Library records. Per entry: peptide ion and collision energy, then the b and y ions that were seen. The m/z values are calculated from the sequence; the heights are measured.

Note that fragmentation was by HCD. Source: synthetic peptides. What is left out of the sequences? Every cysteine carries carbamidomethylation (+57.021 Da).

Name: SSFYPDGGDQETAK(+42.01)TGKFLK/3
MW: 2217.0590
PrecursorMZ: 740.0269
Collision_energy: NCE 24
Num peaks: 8
175.071 1 b2+
322.140 9 b3+
485.203 2 b4+
761.399 4 y14++
818.912 3 y15++
867.439 100 y16++
948.971 18 y17++
1022.505 4 y18++

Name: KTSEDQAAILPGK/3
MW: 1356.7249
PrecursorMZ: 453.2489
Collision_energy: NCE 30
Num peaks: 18
147.113 6 y1+
204.134 10 y2+
230.150 5 b2+
281.129 2 b5++
301.187 100 y3+
317.182 1 b3+
345.159 6 b6++
380.677 4 b7++
414.271 30 y4+
446.225 3 b4+
527.355 16 y5+
561.251 10 b5+
598.392 19 y6+
669.429 8 y7+
689.310 12 b6+
760.347 10 b7+
831.384 7 b8+
944.468 2 b9+

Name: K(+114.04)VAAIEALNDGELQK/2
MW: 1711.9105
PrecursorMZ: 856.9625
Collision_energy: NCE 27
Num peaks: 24
147.113 6 y1+
275.171 7 y2+
342.214 39 b2+
388.255 9 y3+
413.251 35 b3+
484.288 25 b4+
574.320 20 y5+
597.372 35 b5+
663.338 6 b12++
689.346 8 y6+
726.414 11 b6+
797.452 10 b7+
803.389 23 y7+
910.536 14 b8+
916.473 19 y8+
987.511 28 y9+
1024.579 4 b9+
1116.553 71 y10+
1139.605 6 b10+
1229.637 43 y11+
1300.674 38 y12+
1325.670 6 b12+
1371.711 100 y13+
1470.780 7 y14+

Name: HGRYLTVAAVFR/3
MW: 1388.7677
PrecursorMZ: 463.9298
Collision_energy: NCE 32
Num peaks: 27
175.119 27 y1+
176.098 3 b3++
195.088 2 b2+
257.630 6 b4++
314.172 13 b5++
322.187 14 y2+
351.189 7 b3+
364.696 39 b6++
414.230 20 b7++
421.256 23 y3+
449.748 24 b8++
485.267 13 b9++
492.293 52 y4+
514.252 3 b4+
534.801 2 b10++
563.330 100 y5+
598.351 2 y10++
626.862 65 y11++
662.398 27 y6+
728.384 16 b6+
763.446 14 y7+
827.452 8 b7+
876.530 2 y8+
898.489 3 b8+
969.526 5 b9+
1039.594 2 y9+
1068.595 1 b10+

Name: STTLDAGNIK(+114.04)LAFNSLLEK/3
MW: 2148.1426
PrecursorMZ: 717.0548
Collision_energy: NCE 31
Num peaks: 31
147.113 14 y1+
189.087 37 b2+
276.155 18 y2+
290.135 11 b3+
389.239 21 y3+
403.219 4 b4+
425.737 2 y7++
502.324 7 y4+
517.798 2 y9++
518.246 5 b5+
558.288 3 b10++
589.356 18 y5+
638.867 25 y10++
650.349 2 b12++
695.409 17 y11++
703.398 35 y6+
752.430 7 y12++
760.347 5 b8+
780.941 15 y13++
816.459 23 y14++
850.467 69 y7+
873.431 11 b9+
873.973 51 y15++
921.504 100 y8+
930.515 27 y16++
981.039 35 y17++
1034.588 85 y9+
1115.569 4 b10+
1276.726 34 y10+
1389.810 6 y11+
1503.853 1 y12+

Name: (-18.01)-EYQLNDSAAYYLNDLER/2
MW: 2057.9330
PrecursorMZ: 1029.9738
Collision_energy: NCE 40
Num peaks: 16
175.119 53 y1+
275.103 23 b2+
304.162 8 y2+
403.161 100 b3+
417.246 31 y3+
516.245 11 b4+
532.273 7 y4+
646.315 12 y5+
759.400 14 y6+
922.463 23 y7+
1085.526 17 y8+
1156.563 18 y9+
1227.600 11 y10+
1314.632 15 y11+
1429.659 8 y12+
1543.702 5 y13+

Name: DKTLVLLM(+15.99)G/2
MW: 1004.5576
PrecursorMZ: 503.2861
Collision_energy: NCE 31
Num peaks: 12
223.075 100 y2+
244.129 13 b2+
335.710 3 b6++
336.159 33 y3+
345.177 4 b3+
392.252 5 b7++
449.243 15 y4+
458.261 13 b4+
548.311 4 y5+
557.329 26 b5+
670.413 55 b6+
783.497 37 b7+

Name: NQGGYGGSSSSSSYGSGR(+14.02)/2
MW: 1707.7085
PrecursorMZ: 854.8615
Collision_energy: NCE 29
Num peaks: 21
243.109 65 b2+
246.156 7 y2+
300.130 15 b3+
333.188 3 y3+
357.152 19 b4+
390.210 31 y4+
520.215 6 b5+
553.273 15 y5+
640.305 13 y6+
727.337 29 y7+
733.811 18 y16++
797.840 6 y17++
814.369 22 y8+
901.401 33 y9+
988.433 32 y10+
1075.465 30 y11+
1132.487 47 y12+
1189.508 100 y13+
1352.571 28 y14+
1409.593 28 y15+
1466.614 68 y16+

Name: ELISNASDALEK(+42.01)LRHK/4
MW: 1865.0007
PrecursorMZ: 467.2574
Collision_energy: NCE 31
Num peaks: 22
147.113 14 y1+
243.134 25 b2+
284.172 10 y2+
356.218 7 b3+
362.235 6 y5++
426.756 28 y6++
440.273 13 y3+
443.250 2 b4+
483.298 49 y7++
518.817 69 y8++
553.357 18 y4+
557.293 8 b5+
576.330 100 y9++
619.846 72 y10++
628.330 11 b6+
655.365 22 y11++
712.386 11 y12++
723.462 23 y5+
755.902 11 y13++
852.505 32 y6+
965.589 7 y7+
1036.626 2 y8+

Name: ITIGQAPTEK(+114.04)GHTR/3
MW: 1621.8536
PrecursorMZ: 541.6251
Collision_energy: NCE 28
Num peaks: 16
175.119 4 y1+
215.139 34 b2+
276.167 4 y2+
413.226 2 y3+
470.247 20 y4+
520.268 50 y8++
555.786 36 y9++
619.815 9 y10++
648.326 98 y11++
704.868 100 y12++
712.385 7 y5+
755.392 55 y13++
841.427 4 y6+
942.475 3 y7+
1039.528 38 y8+
1110.565 9 y9+

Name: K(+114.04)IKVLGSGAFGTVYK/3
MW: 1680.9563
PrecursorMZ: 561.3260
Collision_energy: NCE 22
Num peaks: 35
147.113 8 y1+
310.176 11 y2+
348.742 13 b5++
356.229 14 b2+
357.695 31 y6++
377.253 6 b6++
393.213 9 y7++
409.245 3 y3+
420.769 22 b7++
421.724 10 y8++
449.279 23 b8++
465.240 16 y9++
484.324 2 b3+
484.798 71 b9++
493.751 6 y10++
510.292 7 y4+
550.293 6 y11++
558.332 31 b10++
567.314 78 y5+
583.393 12 b4+
586.843 6 b11++
637.367 5 b12++
663.874 12 y13++
686.901 5 b13++
696.477 18 b5+
714.382 100 y6+
753.498 21 b6+
768.433 5 b14++
785.419 25 y7+
840.530 15 b7+
842.441 37 y8+
897.552 11 b8+
929.473 10 y9+
968.589 22 b9+
986.494 27 y10+

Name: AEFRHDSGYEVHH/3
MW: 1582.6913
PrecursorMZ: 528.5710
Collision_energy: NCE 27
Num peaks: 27
156.077 100 y1+
201.087 17 b2+
293.136 7 y2+
321.161 12 b5++
342.659 4 y5++
378.675 37 b6++
392.204 12 y3+
422.191 31 b7++
450.702 25 b8++
472.199 6 y8++
504.257 5 b4+
521.247 18 y4+
532.233 16 b9++
596.755 52 b10++
618.779 7 y10++
641.315 10 b5+
646.289 16 b11++
684.310 17 y5+
692.313 76 y11++
714.818 45 b12++
741.331 19 y6+
756.342 6 b6+
756.834 16 y12++
828.363 16 y7+
900.396 5 b8+
1192.502 11 b10+
1291.570 29 b11+